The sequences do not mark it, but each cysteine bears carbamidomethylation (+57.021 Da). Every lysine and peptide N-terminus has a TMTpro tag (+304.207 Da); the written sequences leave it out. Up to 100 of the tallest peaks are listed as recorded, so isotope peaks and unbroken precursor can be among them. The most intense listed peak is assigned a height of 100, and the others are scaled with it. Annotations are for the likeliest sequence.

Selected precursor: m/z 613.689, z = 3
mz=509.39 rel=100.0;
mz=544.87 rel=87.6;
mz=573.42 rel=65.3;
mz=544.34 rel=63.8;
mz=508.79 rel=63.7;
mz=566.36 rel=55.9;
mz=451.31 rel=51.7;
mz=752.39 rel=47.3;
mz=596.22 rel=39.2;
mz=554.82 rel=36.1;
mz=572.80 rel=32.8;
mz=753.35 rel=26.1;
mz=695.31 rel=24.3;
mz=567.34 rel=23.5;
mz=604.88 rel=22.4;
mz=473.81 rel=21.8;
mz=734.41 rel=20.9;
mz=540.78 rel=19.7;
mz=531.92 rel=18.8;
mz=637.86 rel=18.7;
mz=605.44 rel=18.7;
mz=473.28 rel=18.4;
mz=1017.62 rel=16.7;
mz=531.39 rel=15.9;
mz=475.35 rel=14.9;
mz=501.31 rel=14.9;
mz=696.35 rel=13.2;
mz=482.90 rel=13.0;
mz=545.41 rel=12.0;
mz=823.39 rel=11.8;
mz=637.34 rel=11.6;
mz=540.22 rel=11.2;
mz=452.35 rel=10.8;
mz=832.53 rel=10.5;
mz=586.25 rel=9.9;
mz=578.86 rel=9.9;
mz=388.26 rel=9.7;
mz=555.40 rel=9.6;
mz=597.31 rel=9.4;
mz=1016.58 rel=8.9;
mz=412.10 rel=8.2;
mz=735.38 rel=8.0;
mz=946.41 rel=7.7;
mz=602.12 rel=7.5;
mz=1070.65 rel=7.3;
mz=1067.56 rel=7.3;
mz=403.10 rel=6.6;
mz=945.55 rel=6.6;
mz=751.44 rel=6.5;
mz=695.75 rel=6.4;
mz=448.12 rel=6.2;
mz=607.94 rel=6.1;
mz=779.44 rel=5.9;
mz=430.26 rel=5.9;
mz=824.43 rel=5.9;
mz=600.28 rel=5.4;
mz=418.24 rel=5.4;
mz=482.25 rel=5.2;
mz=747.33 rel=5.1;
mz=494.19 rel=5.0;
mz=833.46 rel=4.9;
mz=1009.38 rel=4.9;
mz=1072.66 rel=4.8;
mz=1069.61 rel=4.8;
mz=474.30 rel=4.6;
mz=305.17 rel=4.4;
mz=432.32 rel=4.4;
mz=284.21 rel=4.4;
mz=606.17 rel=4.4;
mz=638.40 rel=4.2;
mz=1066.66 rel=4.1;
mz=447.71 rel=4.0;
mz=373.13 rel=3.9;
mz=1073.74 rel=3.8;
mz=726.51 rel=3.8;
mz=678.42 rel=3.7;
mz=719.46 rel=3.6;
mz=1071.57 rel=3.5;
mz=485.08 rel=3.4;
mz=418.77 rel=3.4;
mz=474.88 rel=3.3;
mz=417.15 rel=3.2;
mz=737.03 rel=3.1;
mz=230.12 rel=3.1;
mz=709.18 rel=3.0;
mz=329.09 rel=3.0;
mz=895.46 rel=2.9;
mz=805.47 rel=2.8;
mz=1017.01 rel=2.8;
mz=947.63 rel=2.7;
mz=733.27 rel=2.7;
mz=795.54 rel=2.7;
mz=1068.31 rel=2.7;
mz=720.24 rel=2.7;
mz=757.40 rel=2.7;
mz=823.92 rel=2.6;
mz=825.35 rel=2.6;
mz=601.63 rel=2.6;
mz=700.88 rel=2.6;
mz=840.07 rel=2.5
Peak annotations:
412.10: y5++
451.31: y1
452.35: y1 isotope
473.28: b5++
508.79: b6++
544.34: b7++
566.36: y2
567.34: y2 isotope
572.80: b8++
637.34: b9++
695.31: y3
719.46: b3
734.41: y4-H2O
735.38: y4-H2O isotope
752.39: y4
753.35: y4 isotope
823.39: y5
832.53: b4
833.46: b4 isotope
945.55: b5
1016.58: b6
Assignment: EVWLLAAGEDK (99%)
Modified residues: only the fixed ones
Monoisotopic mass: 1838.0435 Da
Matched intensity: 38%
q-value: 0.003
Protein's organism: Streptomyces formicae
Residues whose order the peaks leave open: E1-W3

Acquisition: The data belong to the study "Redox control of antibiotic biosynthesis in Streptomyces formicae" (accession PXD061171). Sample: Streptomyces formicae. Sample conditions: material: whole-cell biomass; medium: SFM agar; time: 5 days growth. The protease here was trypsin. Spectra were recorded on Orbitrap Eclipse using CID fragmentation. Fragment tolerance: 0.5 m/z.